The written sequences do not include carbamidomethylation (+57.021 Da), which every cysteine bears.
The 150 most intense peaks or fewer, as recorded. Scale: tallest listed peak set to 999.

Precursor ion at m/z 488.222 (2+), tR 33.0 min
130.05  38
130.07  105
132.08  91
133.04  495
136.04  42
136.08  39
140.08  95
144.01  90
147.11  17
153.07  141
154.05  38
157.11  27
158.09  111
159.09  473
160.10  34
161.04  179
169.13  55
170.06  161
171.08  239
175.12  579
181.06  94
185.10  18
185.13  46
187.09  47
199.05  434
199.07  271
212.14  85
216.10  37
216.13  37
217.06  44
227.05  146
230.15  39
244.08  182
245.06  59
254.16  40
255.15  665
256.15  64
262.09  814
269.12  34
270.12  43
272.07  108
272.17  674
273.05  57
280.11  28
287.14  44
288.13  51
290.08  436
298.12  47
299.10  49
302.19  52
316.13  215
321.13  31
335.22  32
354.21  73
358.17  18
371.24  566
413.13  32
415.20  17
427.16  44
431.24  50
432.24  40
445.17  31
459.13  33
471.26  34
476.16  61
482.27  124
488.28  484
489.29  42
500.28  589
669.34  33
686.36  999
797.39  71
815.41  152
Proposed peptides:
* CEWEVPR: 99%
Mods: only the fixed ones
Theoretical neutral mass: 974.4280 Da
Matched intensity: 66%
Bond coverage: 6 of 6
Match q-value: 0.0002
From protein: Sushi domain-containing protein (LOC106783161, F6YWC0)
Species: Equus caballus
Measured neutral mass: 974.429 Da
Fragment assignments: 133.04 [a1]; 157.11 [y1-18]; 158.09 [y1-17]; 159.09 [immonium W]; 160.10 [immonium W iso1]; 175.12 [y1]; 254.16 [y2-18]; 255.15 [y2-17]; 256.15 [y2-17 iso1]; 262.09 [a2]; 272.07 [b2-18]; 272.17 [y2]; 288.13 [internal-EW-28]; 290.08 [b2]; 298.12 [internal-EW-18]; 316.13 [internal-EW]; 354.21 [y3-17]; 371.24 [y3]; 415.20 [internal-WEV]; 427.16 [internal-EWE-18]; 445.17 [internal-EWE]; 476.16 [b3]; 482.27 [y4-18]; 500.28 [y4]; 669.34 [y5-17]; 686.36 [y5]; 797.39 [y6-18]; 815.41 [y6]

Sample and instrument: This sample is of Equus caballus origin. Recorded for this sample: material: synovial fluid; health: osteochondrosis; extract: ProteoMiner low-abundance protein enrichment, on-bead tryptic digest. The proteins had been digested by trypsin. The mass spectrometer used for acquisition was Q Exactive.